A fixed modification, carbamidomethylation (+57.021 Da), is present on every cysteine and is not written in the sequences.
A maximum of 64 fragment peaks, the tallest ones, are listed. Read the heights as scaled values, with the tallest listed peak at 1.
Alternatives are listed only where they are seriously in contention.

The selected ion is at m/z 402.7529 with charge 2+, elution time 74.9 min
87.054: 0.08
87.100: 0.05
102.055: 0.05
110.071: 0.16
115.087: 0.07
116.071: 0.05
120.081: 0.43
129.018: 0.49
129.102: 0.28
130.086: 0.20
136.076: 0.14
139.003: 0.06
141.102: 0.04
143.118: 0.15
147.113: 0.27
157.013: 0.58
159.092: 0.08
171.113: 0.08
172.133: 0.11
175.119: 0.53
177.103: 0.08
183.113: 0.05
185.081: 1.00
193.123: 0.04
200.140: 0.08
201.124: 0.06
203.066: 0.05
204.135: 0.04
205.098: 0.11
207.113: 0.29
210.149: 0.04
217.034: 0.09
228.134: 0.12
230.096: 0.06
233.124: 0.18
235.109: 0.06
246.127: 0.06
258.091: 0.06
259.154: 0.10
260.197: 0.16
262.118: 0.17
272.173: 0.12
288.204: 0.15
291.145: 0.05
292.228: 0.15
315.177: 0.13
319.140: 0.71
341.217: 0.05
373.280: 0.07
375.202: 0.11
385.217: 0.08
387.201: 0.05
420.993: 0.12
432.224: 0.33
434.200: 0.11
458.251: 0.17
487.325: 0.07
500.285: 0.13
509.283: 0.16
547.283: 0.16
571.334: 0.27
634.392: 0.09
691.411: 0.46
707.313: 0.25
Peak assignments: 147.113 y1, 260.197 y2, 373.280 y3, 487.325 y4, 634.392 y5, 691.411 y6, 171.113 b2, 432.224 b4, 129.102 y1-18, 130.086 y1-17, 143.118 a2, 319.140 internal GFN, 341.217 internal NLI, 375.202 internal FNL, 87.054 imm N, 120.081 imm F
Peptide: LGFNLIK
ID confidence: high
Modifications: none
Chemical formula: C39H65N9O9
Precursor error: +0.9 ppm
Explained intensity: 33%
Cleavages seen: 6 of 6
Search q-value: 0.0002
Precursor neutral mass: 803.491 Da
Order not shown by the fragments: none

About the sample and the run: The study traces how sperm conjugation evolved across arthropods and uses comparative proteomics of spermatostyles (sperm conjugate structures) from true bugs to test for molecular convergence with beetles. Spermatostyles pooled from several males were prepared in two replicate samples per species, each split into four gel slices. Sample details: organism: Cuerna striata; material: spermatostyles (pooled from several males); extract: SDS-PAGE gel slice, in-gel tryptic digest; fraction: gel slice 3. Proteolytic enzyme: trypsin. Data were collected on Orbitrap Fusion Lumos.